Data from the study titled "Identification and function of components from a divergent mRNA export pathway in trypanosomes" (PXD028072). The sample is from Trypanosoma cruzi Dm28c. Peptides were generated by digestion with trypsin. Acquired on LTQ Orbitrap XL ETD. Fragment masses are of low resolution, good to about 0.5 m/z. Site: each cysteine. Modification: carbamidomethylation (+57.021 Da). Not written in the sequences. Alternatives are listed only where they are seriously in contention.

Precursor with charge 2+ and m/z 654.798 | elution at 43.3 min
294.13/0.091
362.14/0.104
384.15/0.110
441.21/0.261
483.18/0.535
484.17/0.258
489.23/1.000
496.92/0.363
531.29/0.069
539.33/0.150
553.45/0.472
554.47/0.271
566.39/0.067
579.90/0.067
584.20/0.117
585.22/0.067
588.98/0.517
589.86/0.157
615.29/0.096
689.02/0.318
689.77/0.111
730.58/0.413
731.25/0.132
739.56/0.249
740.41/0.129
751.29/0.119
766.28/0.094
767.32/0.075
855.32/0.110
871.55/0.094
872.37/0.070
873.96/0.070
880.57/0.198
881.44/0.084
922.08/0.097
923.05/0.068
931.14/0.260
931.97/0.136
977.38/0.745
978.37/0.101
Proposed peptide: [+42.0106]-SAMPEGYVQER
ID confidence: more likely than not, 65%
Assignments:
489.23: y8++
531.29: y4
615.29: b6
751.29: y6
880.57: y7
881.44: y7 isotope
977.38: y8
978.37: y8 isotope